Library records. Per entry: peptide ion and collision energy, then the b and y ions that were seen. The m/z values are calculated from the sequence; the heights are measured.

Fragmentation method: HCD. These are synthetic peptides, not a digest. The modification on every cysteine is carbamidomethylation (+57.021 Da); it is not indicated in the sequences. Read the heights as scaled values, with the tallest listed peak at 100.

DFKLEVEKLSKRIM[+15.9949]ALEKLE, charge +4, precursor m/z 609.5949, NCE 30
(148.060 66) "y1",
(261.145 20) "y2",
(263.103 8) "b2",
(391.198 4) "b3",
(482.950 15) "y12+++",
(504.282 7) "b4",
(525.648 22) "y13+++",
(551.811 8) "b9++",
(595.327 10) "b10++",
(601.685 18) "y15+++",
(623.863 6) "y10++",
(633.324 11) "b5",
(644.699 26) "y16+++",
(667.379 35) "y11++",
(682.394 100) "y17+++",
(702.403 6) "y6",
(723.921 29) "y12++",
(725.092 76) "y18+++",
(725.745 59) "b18+++",
(732.393 7) "b6",
(763.440 18) "b19+++",
(787.969 7) "y13++",
(852.490 5) "y14++",
(861.435 11) "b7",
(1024.066 9) "b17++"

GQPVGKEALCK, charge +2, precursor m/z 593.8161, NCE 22
(147.113 1) "y1",
(186.087 19) "b2",
(307.143 3) "y2",
(382.208 2) "b4",
(491.265 2) "y4",
(501.276 100) "y9++",
(620.307 1) "y5",
(805.424 9) "y7",
(880.489 1) "b9",
(904.492 1) "y8",
(1001.545 32) "y9",
(1040.519 3) "b10"

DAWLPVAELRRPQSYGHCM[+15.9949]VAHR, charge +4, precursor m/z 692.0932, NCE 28
(175.119 15) "y1",
(187.071 11) "b2",
(312.178 2) "y2",
(373.151 45) "b3",
(383.215 8) "y3",
(395.178 19) "y6++",
(482.283 6) "y4",
(486.235 8) "b4",
(629.319 12) "y5",
(713.018 5) "b18+++",
(728.362 3) "y18+++",
(760.713 100) "y19+++",
(762.030 22) "b19+++",
(798.407 35) "y20+++",
(860.434 34) "y21+++",
(864.418 10) "b22+++",
(920.479 4) "b16++",
(989.008 15) "b17++"

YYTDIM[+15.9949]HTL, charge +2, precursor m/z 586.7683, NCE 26
(132.102 1) "y1",
(233.150 3) "y2",
(327.134 33) "b2",
(370.208 8) "y3",
(423.705 4) "y7++",
(428.182 6) "b3",
(470.697 1) "b7++",
(505.237 5) "y8++",
(517.244 9) "y4",
(521.221 2) "b8++",
(543.209 3) "b4",
(630.328 10) "y5",
(745.355 17) "y6",
(846.403 100) "y7",
(940.387 1) "b7",
(1009.466 17) "y8",
(1041.435 1) "b8"

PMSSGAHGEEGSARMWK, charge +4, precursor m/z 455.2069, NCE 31
(147.113 15) "y1",
(229.101 14) "b2",
(333.192 3) "y2",
(334.645 11) "b7++",
(418.216 14) "y7++",
(427.677 2) "b9++",
(429.868 27) "y11+++",
(452.198 5) "b14+++",
(453.547 3) "y12+++",
(472.554 12) "y13+++",
(482.737 8) "y8++",
(495.878 6) "b15+++",
(501.565 26) "y14+++",
(530.576 100) "y15+++",
(547.258 3) "y9++",
(557.905 5) "b16+++",
(574.256 21) "y16+++",
(575.769 42) "y10++",
(644.299 36) "y11++",
(679.817 6) "y12++",
(691.371 3) "y5",
(708.328 36) "y13++",
(743.314 9) "b15++",
(751.844 46) "y14++",
(778.403 6) "y6",
(795.360 67) "y15++",
(835.424 12) "y7",
(964.467 9) "y8",
(1093.510 6) "y9",
(1150.531 9) "y10"

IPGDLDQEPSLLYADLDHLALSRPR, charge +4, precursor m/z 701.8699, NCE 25
(455.253 2) "y12+++",
(475.288 5) "y8++",
(496.277 1) "b5",
(509.607 12) "y13+++",
(532.802 3) "y9++",
(547.302 10) "y14+++",
(584.997 4) "y15+++",
(589.344 5) "y10++",
(611.304 2) "b6",
(646.358 25) "y17+++",
(646.857 19) "y11++",
(682.376 47) "y12++",
(739.362 6) "b7",
(763.907 100) "y13++",
(820.449 41) "y14++",
(868.405 20) "b8",
(876.991 9) "y15++",
(897.796 2) "y24+++",
(920.507 10) "y16++",
(969.034 18) "y17++",
(1052.490 13) "b10",
(1165.573 20) "b11",
(1278.658 8) "b12"

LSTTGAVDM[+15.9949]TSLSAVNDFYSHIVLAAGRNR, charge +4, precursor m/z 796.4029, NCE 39
(175.119 53) "y1",
(201.123 44) "b2",
(289.162 6) "y2",
(369.556 5) "y10+++",
(428.759 7) "y8++",
(502.284 8) "y4",
(531.277 8) "b6",
(553.831 17) "y10++",
(573.322 9) "y5",
(597.347 28) "y11++",
(630.346 7) "b7",
(644.359 10) "y6",
(678.878 30) "y12++",
(745.373 7) "b8",
(752.413 100) "y13++",
(757.443 8) "y7",
(809.926 33) "y14++",
(856.511 12) "y8",
(866.948 83) "y15++",
(908.457 11) "y25+++",
(916.482 45) "y16++",
(952.000 30) "y17++",
(965.483 6) "b28+++",
(969.595 5) "y9",
(995.516 72) "y18++",
(1052.058 20) "y19++",
(1095.574 16) "y20++",
(1146.098 11) "y21++",
(1193.686 5) "y11"

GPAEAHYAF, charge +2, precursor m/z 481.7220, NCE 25
(155.081 21) "b2",
(166.086 100) "y1",
(226.119 9) "b3",
(237.123 7) "y2",
(355.161 3) "b4",
(363.664 6) "b7++",
(399.182 11) "b8++",
(426.198 1) "b5",
(453.211 16) "y8++",
(537.246 4) "y4",
(563.257 6) "b6",
(608.283 8) "y5",
(726.321 7) "b7",
(737.325 14) "y6",
(797.358 18) "b8",
(808.362 34) "y7"

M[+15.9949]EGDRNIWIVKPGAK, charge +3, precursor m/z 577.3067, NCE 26
(147.113 19) "y1",
(218.150 3) "y2",
(277.085 13) "b2",
(300.197 8) "y6++",
(356.739 16) "y7++",
(360.142 9) "b6++",
(372.224 42) "y4",
(416.685 35) "b7++",
(449.779 33) "y8++",
(500.319 23) "y5",
(506.321 4) "y9++",
(509.724 69) "b8++",
(566.266 28) "b9++",
(599.388 100) "y6",
(615.800 5) "b10++",
(641.393 5) "y11++",
(698.907 5) "y12++",
(712.472 97) "y7",
(719.278 22) "b6",
(727.417 65) "y13++",
(791.939 13) "y14++",
(832.362 74) "b7",
(898.551 45) "y8",
(1018.441 30) "b8",
(1131.525 9) "b9",
(1230.594 6) "b10"

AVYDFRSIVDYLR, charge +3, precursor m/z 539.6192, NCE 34
(171.113 13) "b2",
(175.119 10) "y1",
(288.203 2) "y2",
(451.266 18) "y3",
(511.293 2) "y8++",
(566.293 6) "y4",
(584.827 97) "y9++",
(642.341 29) "y10++",
(665.362 6) "y5",
(723.872 100) "y11++",
(773.407 7) "y12++",
(865.478 3) "y7"

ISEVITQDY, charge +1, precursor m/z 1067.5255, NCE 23
(182.081 1) "y1",
(201.123 2) "b2",
(297.108 1) "y2",
(330.166 13) "b3",
(425.167 21) "y3",
(429.234 100) "b4",
(526.214 88) "y4",
(542.318 86) "b5",
(639.298 58) "y5",
(643.366 44) "b6",
(738.367 16) "y6",
(771.425 65) "b7",
(867.409 8) "y7",
(886.452 72) "b8",
(954.441 2) "y8"

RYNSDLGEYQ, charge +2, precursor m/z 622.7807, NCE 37
(147.076 100) "y1",
(310.140 41) "y2",
(318.640 1) "b5++",
(320.172 2) "b2",
(403.693 1) "b7++",
(434.215 3) "b3",
(468.215 1) "b8++",
(496.204 1) "y4",
(521.247 3) "b4",
(609.288 1) "y5",
(636.274 58) "b5",
(749.358 9) "b6",
(806.379 19) "b7",
(935.422 54) "b8",
(1098.485 4) "b9"